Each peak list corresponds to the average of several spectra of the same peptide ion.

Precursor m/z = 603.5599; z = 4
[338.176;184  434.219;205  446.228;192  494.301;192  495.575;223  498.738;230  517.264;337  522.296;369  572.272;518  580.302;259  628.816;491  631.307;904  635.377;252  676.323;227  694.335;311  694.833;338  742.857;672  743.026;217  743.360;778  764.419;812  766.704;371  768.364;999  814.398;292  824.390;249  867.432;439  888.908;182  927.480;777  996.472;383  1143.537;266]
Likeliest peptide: LASLHIEYPMLFEVHNAAAER [0.99]
Mods: none | Chemical formula: C109H167N29O31S | Monoisotopic mass: 2410.2104 Da | Intensity explained: 95%
Fragment ions: y4 at 446.228; y5 at 517.264; y6 at 631.307; y7 at 768.364; y8 at 867.432; y8^2 at 434.219; y9 at 996.472; y9^2 at 498.738; y10 at 1143.537; y10^2 at 572.272; y11^2 at 628.816; y12^2 at 694.335; y13^2 at 742.857; y13^3 at 495.575; y14^2 at 824.390; y15^2 at 888.908; y17^3 at 676.323; y19^3 at 743.026; y20^3 at 766.704; b5 at 522.296; b6 at 635.377; b7 at 764.419; b8 at 927.480; a5 at 494.301; internal SLH at 338.176; y12^2 M+1 at 694.833; y13^2 M+1 at 743.360

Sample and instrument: Source species: Zea mays. Precursor fragmentation: CID.